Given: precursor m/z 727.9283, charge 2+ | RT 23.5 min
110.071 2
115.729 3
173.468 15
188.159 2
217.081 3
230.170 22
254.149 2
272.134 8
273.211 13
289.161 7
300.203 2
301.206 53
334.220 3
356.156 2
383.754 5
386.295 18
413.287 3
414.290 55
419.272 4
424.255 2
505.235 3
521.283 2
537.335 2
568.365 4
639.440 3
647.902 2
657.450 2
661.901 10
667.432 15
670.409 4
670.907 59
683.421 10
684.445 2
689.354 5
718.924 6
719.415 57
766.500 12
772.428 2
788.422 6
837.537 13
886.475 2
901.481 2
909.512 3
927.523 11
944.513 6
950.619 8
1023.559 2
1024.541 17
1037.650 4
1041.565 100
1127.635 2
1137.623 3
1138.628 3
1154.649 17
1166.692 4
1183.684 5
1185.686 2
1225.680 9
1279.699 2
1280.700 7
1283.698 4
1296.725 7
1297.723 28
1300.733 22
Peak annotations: y2 +RN 289.161 | y4 +SE 505.235 | y6 +AL 689.354 | y7 +V 788.422 | y9 +GV 944.513 | y10 +P 1041.565 | y10++ 521.283 | y11 +L 1154.649 | b1 +[TMT6plex]-A 301.206 | b2 +L 414.290 | b4 +PG 568.365 | b5 +V 667.432 | b6 +V 766.500 | b7 +A 837.537 | b8 +L 950.619 | b9 +S 1037.650 | b10 +E 1166.692 | b11++ +R 661.901 | y2-NH3 272.134 | y10-H2O 1023.559 | y10-NH3 1024.541 | y11-NH3 1137.623 | a1 273.211 | a2 386.295 | a5 639.440 | precursor-H2O++ 718.924 | precursor-NH3++ 719.415 | int. SE 217.081 | int. PGV 254.149 | int. PGVVA 424.255 | int. PGVVAL 537.335 | tag ion 230.170 | y11-NH3 isotope 1138.628
Peptide: [TMT6plex]-ALPGVVALSERN [confident, 99%]
Mods: a TMT 6/10/11-plex tag on the N-terminus; Elemental formula: C61[13C]4H112N17[15N]O19; Share of listed intensity explained: 68%; Protein: Phosphoglycerate kinase (CTHT_0037370, G0S7X8); Position in protein: 407-418; Taxon: Chaetomium thermophilum

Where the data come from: The sample was taken from Thermochaetoides thermophila. The sample: strain: CGMCC 3.17990; material: mycelium; medium: CCM medium; time: 3 days growth; temperature: 30, 50 and 55 °C mixed in one TMT set; fraction: 14. The digest was prepared with trypsin. For these measurements the instrument was Q Exactive Plus and fragmentation was done by HCD.